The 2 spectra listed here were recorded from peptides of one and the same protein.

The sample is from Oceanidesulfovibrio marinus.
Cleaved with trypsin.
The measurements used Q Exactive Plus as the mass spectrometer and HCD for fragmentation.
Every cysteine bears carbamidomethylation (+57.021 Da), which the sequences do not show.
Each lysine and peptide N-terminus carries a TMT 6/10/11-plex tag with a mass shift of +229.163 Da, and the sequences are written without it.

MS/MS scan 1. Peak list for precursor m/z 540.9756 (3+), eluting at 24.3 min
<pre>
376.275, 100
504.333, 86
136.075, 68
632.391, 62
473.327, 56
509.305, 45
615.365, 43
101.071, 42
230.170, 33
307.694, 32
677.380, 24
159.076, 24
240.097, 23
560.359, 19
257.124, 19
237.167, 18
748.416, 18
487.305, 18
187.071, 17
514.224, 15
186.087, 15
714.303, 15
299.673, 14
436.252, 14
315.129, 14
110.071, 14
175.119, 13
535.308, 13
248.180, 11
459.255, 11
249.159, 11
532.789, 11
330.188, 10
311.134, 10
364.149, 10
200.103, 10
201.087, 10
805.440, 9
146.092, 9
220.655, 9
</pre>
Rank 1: GFATAAGQQSPK, confident, 98%
Fragment annotation: Imm-Q = 101.071; int AAG = 200.103; whole tag = 230.170; y2++ = 237.167; int AGQ = 257.124; y1+ = 376.275; y2+ = 473.327; y3+ = 560.359; b5+ = 677.380; b6+ = 748.416; b7+ = 805.440

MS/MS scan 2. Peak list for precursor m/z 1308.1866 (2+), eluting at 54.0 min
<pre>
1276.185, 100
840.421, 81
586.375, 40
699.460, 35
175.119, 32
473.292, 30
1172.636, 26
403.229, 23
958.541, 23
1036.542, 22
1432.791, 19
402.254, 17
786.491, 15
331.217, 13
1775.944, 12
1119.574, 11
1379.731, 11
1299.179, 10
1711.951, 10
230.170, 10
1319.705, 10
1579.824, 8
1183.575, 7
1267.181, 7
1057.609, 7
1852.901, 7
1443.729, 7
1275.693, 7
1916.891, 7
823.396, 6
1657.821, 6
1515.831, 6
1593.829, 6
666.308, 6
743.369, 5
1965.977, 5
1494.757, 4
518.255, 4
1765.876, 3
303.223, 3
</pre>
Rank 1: TAALLSGDVDFIM[+15.9949]PVPPQDLDR, confident, 99%
Fragment annotation: y1+ = 175.119; whole tag = 230.170; a1+ = 303.223; b1+ = 331.217; b2+ = 402.254; y3+ = 403.229; b3+ = 473.292; y4+ = 518.255; b4+ = 586.375; int PPQDLD = 666.308; b5+ = 699.460; y6+ = 743.369; b6+ = 786.491; y7-NH3+ = 823.396; y7+ = 840.421; b8+ = 958.541; y9+ = 1036.542; b9+ = 1057.609; y10-CH4SO+ = 1119.574; b10+ = 1172.636; y10+ = 1183.575; parent-CH4SO++ = 1276.185; parent-H2O++ = 1299.179; b11+ = 1319.705; y12-CH4SO+ = 1379.731; b12+ = 1432.791; y12+ = 1443.729; y13-CH4SO+ = 1494.757; b13-CH4SO+ = 1515.831; b13+ = 1579.824; y14-CH4SO+ = 1593.829; y14+ = 1657.821; b15-CH4SO+ = 1711.951; y16-CH4SO+ = 1765.876; b15+ = 1775.944; y17-CH4SO+ = 1852.901; y17+ = 1916.891; y18-CH4SO+ = 1965.977

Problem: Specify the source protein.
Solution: ABC transporter substrate-binding protein (DQK91_19555, A0A6P1ZEQ2).

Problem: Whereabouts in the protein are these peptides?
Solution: TAALLSGDVDFIMPVPPQDLDR (234-255), GFATAAGQQSPK (310-321).

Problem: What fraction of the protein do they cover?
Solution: Residue count: 34 covered of 516 total (7%).